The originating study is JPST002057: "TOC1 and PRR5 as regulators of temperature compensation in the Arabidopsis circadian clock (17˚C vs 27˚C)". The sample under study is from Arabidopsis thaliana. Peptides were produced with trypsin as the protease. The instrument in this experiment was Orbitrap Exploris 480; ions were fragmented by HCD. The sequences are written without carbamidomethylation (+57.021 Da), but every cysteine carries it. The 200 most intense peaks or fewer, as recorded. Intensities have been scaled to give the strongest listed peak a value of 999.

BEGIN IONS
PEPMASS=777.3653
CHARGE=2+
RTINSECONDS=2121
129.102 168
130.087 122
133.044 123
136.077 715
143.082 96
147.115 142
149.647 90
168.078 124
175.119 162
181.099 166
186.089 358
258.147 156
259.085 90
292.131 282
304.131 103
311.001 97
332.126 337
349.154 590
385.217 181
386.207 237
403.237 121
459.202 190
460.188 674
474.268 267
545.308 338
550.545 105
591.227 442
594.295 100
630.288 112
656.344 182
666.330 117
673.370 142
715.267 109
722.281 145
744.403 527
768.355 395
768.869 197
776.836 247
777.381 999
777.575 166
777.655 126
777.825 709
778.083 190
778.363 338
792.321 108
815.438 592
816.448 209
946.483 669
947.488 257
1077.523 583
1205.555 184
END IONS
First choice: QGYQMMAAQAAQQK [firm, 99%]
Modifications: none
Elemental formula: C64H104N20O21S2
Calculated monoisotopic mass: 1552.7126 Da
Precursor mass error: +2.2 ppm
Intensity explained: 67%
Bond coverage: 11 of 13
Order not shown by the fragments: Q1-G2
Peaks accounted for:
ion	m/z
y1+	147.115
y3+	403.237
y4+	474.268
y5+	545.308
y6+	673.370
y7+	744.403
y8+	815.438
y9+	946.483
y10+	1077.523
b2+	186.089
b3+	349.154
y1-H2O+	129.102
y1-NH3+	130.087
y2-NH3+	258.147
y3-NH3+	386.207
y6-NH3+	656.344
b2-H2O+	168.078
b3-NH3+	332.126
b4-H2O+	459.202
b4-NH3+	460.188
b5-NH3+	591.227
b6-NH3+	722.281
b7-H2O+	792.321
parent-H2O++	768.355
parent-NH3++	768.869
int AA	143.082
int YQ	292.131
Imm-Y	136.077
y8+ iso1	816.448
y9+ iso1	947.488